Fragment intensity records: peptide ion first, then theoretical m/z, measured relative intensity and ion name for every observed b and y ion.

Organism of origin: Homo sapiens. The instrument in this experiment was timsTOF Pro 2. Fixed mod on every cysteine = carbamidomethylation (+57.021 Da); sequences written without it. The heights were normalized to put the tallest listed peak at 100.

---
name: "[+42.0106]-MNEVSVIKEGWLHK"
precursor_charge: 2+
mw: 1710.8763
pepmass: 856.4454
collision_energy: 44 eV
mass: [288.10,397.26,417.14,516.21,583.34,603.24,640.36,702.31,769.40,815.40,897.49,1010.58,1072.53,1109.65,1129.56,1196.68,1295.75,1428.72]
i: [47,51,47,54,23,7,100,22,52,38,44,59,20,25,34,48,19,35]
ion: ["b2","y3","b3","b4","y4","b5","y5","b6","y6","b7","y7","y8","b9","y9","b10","y10","y11","b12"]

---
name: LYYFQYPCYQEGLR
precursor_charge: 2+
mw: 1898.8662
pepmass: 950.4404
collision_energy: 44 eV
mass: [277.15,345.22,440.22,587.29,715.34,878.41,925.42,975.46,1022.47,1185.54,1313.59]
i: [50,6,35,21,39,12,35,12,100,67,13]
ion: ["b2","y3","b3","b4","b5","b6","y7","b7","y8","y9","y10"]

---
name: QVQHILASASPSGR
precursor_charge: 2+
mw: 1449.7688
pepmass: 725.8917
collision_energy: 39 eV
mass: [356.19,416.23,493.25,503.26,574.29,606.34,661.33,719.42,732.36,790.46,845.45,948.53,958.53,1035.56,1095.59,1223.65]
i: [94,81,69,57,34,72,67,61,100,87,57,22,70,49,52,26]
ion: ["b3","y4","b4","y5","y6","b5","y7","b6","y8","b7","y9","b9","y10","b10","y11","y12"]

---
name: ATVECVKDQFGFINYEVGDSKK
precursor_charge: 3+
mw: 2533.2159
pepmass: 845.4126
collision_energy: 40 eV
mass: [362.24,477.27,520.26,534.29,561.23,576.80,589.78,618.29,633.36,650.33,660.30,678.84,691.82,748.37,752.38,762.40,788.40,805.39,886.92,925.46,937.97,1031.48,1039.51,1067.52,1132.04,1152.59,1178.55,1181.57,1232.10,1235.57,1299.66,1356.68,1382.64,1503.75,1631.81]
i: [25,6,100,27,36,57,45,38,47,54,40,44,14,26,27,30,22,52,17,40,26,30,53,37,23,36,28,49,35,34,17,25,34,28,20]
ion: ["y3","y4","y9 2+","y5","b5","y10 2+","b10 2+","b11 2+","y6","y11 2+","b6","y12 2+","b12 2+","b13 2+","y13 2+","y7","b7","b14 2+","b15 2+","y8","y16 2+","b9","y9","y18 2+","y19 2+","y10","b10","y20 2+","y21 2+","b11","y11","y12","b12","y13","y14"]

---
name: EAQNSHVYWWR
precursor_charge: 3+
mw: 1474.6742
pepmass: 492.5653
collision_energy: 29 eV
mass: [361.20,473.74,547.28,574.28,651.29,710.34,809.41,946.47]
i: [83,100,74,83,61,76,70,48]
ion: ["y2","y6 2+","y3","y8 2+","b10 2+","y4","y5","y6"]

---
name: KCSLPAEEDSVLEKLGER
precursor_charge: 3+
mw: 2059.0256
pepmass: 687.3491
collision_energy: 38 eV
mass: [289.13,361.18,366.21,422.75,472.28,474.27,489.25,515.80,559.25,586.30,602.36,637.83,657.34,702.35,731.40,786.38,786.40,793.89,842.94,844.49,886.46,915.42,943.56,966.47,1030.45,1030.59,1117.48,1145.62,1216.55,1274.66]
i: [58,67,79,90,77,77,33,100,99,60,54,48,70,55,61,20,70,20,78,43,73,25,96,57,17,56,21,56,42,77]
ion: ["b2","y3","y6 2+","y7 2+","y8 2+","y4","b4","y9 2+","b10 2+","b5","y5","y11 2+","b6","y12 2+","y6","b7","y14 2+","b14 2+","y15 2+","y7","y16 2+","b8","y8","y17 2+","b9","y9","b10","y10","b11","y11"]

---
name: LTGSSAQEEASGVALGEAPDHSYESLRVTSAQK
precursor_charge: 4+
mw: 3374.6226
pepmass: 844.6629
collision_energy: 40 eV
mass: [359.19,433.24,517.26,534.29,753.39,774.36,810.90,859.43,894.95,903.41,959.47,974.44,987.98,989.57,1044.52,1047.98,1061.47,1080.04,1118.50,1129.57,1158.08,1201.60,1217.56,1237.12,1288.60,1401.69]
i: [17,35,39,52,43,54,36,45,30,30,50,27,100,12,40,7,28,30,38,34,25,46,29,43,50,11]
ion: ["b4","y4","b6","y5","y13 2+","b8","y14 2+","y15 2+","y16 2+","b9","y17 2+","b10","y18 2+","y9","y19 2+","b22 2+","b11","y20 2+","b12","y21 2+","y22 2+","y23 2+","b13","y24 2+","b14","b15"]

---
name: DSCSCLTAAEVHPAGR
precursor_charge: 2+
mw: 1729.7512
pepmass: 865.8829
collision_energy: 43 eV
mass: [363.10,400.23,537.29,610.16,636.36,723.24,765.40,836.44,907.47,1008.52,1121.61,1194.48,1331.54]
i: [68,43,55,100,81,55,31,28,44,42,47,40,42]
ion: ["b3","y4","y5","b5","y6","b6","y7","y8","y9","y10","y11","b11","b12"]

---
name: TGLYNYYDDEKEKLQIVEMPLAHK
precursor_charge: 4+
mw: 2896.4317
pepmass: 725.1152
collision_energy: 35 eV
mass: [272.16,283.18,284.17,355.21,413.22,435.22,462.75,549.27,565.35,583.32,639.87,681.80,696.39,703.91,712.33,825.43,832.48,866.91,875.39,897.00,924.50,930.94,987.48,990.42,1012.03,1037.58,1093.56,1101.53,1105.45,1165.64,1167.05,1175.09,1232.11,1278.72,1307.64,1313.65]
i: [54,42,39,25,36,25,55,35,100,41,39,19,52,54,27,76,35,47,44,38,40,37,38,12,56,29,57,40,8,13,30,37,36,36,16,44]
ion: ["b3","y5 2+","y2","y3","y7 2+","b4","y8 2+","b5","y5","y10 2+","y11 2+","b11 2+","y6","y12 2+","b6","y7","y14 2+","b14 2+","b7","y15 2+","y8","b15 2+","b16 2+","b8","y17 2+","y9","y18 2+","b18 2+","b9","y10","b19 2+","y19 2+","y20 2+","y11","b22 2+","y21 2+"]

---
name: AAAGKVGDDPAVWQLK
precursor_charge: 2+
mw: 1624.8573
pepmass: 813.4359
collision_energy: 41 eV
mass: [388.26,399.24,498.30,574.33,670.35,673.40,785.38,841.49,956.52,1128.57,1227.64]
i: [69,63,74,56,21,23,39,40,33,100,47]
ion: ["y3","b5","b6","y4","b8","y5","b9","y7","y8","y10","y11"]

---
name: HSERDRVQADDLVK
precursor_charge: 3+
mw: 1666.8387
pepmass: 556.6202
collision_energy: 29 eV
mass: [246.18,359.27,597.78,655.30,711.84,761.37,880.44,887.48]
i: [53,24,55,53,43,100,15,44]
ion: ["y2","y3","b10 2+","b11 2+","b12 2+","b13 2+","b7","y8"]